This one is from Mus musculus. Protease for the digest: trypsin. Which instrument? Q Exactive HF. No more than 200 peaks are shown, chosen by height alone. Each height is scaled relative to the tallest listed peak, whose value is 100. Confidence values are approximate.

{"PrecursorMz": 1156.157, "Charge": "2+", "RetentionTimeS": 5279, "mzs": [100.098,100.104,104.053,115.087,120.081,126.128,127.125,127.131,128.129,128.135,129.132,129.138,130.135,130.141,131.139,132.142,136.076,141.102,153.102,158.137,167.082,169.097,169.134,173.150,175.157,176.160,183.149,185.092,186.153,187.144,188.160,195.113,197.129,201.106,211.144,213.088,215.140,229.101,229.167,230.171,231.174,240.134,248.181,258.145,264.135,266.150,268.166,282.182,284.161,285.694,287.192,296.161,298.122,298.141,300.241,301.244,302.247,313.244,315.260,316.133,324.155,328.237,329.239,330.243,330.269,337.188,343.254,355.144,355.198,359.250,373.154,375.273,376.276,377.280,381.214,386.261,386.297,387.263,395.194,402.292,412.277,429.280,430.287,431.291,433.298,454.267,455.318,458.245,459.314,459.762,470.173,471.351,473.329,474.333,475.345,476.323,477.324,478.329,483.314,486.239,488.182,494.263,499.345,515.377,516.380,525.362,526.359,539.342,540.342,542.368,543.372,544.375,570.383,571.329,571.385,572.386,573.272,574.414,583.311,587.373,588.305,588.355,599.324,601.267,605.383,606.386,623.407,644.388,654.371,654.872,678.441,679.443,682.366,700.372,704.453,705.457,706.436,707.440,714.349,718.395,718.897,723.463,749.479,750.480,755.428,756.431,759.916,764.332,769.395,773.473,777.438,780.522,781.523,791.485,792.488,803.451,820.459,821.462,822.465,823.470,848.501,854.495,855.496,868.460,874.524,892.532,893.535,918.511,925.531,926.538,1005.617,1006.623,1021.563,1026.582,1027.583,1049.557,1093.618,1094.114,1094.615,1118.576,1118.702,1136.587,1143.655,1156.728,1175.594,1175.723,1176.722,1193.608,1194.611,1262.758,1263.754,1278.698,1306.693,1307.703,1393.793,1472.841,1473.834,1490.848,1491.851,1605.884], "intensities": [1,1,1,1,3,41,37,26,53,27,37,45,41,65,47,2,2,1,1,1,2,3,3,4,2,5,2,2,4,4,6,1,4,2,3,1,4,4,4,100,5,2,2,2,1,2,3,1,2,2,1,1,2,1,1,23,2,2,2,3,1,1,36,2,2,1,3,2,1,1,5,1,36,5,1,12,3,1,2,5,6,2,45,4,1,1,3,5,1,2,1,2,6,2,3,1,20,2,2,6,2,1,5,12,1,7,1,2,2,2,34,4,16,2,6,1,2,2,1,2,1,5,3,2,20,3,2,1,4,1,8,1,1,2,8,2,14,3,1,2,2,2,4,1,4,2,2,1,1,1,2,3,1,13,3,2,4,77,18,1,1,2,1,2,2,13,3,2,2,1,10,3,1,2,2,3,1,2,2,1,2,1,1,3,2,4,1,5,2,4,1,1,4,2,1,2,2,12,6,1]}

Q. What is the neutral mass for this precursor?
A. Computed: 2310.299 Da. Method: (m/z − 1.00728) × 2.

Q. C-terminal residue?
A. Lysine, K.

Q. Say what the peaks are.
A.
376.276	y1 +K[+229.1629]
477.324	y2 +T
605.383	y3 +Q
704.453	y4 +V
791.485	y5 +S
892.532	y6 +T
1005.617	y7 +L
1118.702	y8 +I
1175.723	y9 +G
1262.758	y10 +S
1393.793	y11 +M
1490.848	y12 +P
1605.884	y13 +D
329.239	b1 +[+229.1629]-V
430.287	b2 +T
543.372	b3 +L
706.436	b4 +Y
821.462	b5 +D
918.511	b6 +P
1049.557	b7 +M
1136.587	b8 +S
1193.608	b9 +G
1306.693	b10 +I
359.250	y1-NH3
459.314	y2-H2O
587.373	y3-H2O
773.473	y5-H2O
874.524	y6-H2O
1472.841	y12-H2O
412.277	b2-H2O
525.362	b3-H2O
1118.576	b8-H2O
1175.594	b9-H2O
301.244	a1
402.292	a2
515.377	a3
678.441	a4
1021.563	a7
1278.698	a10
185.092	int(DP-CO)
187.144	int(TL-CO)
197.129	int(TL-H2O)
201.106	int(PM-CO)
213.088	int(DP)
215.140	int(TL)
229.101	int(PM)
240.134	int(SGI-H2O)
258.145	int(SGI)
298.122	int(PMS-H2O)
316.133	int(PMS)
373.154	int(PMSG)
486.239	int(PMSGI)
599.324	int(PMSGIL)
104.053	immonium M
136.076	immonium Y
230.171	intact tag
126.128	reporter
127.125	reporter
127.131	reporter
128.129	reporter
128.135	reporter
129.132	reporter
129.138	reporter
130.135	reporter
130.141	reporter
131.139	reporter
132.142	reporter isotope
231.174	intact tag isotope
302.247	a1 isotope
330.243	b1 isotope
377.280	y1 isotope
431.291	b2 isotope
478.329	y2 isotope
516.380	a3 isotope
544.375	b3 isotope
606.386	y3 isotope
679.443	a4 isotope
705.457	y4 isotope
707.440	b4 isotope
792.488	y5 isotope
822.465	b5 isotope
823.470	b5 2nd isotope
893.535	y6 isotope
1006.623	y7 isotope
1176.722	y9 isotope
1194.611	b9 isotope
1263.754	y10 isotope
1307.703	b10 isotope
1473.834	y12-H2O isotope
1491.851	y12 isotope

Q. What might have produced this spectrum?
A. [+229.1629]-VTLYDPMSGILTSVQTK[+229.1629] (very strong, 99%)

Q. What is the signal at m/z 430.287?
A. That peak, m/z 430.287, is b2: the first 2 residues (VT), charge 1+.

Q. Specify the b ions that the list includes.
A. b1, b2, b3, b4, b5, b6, b7, b8, b9 and b10.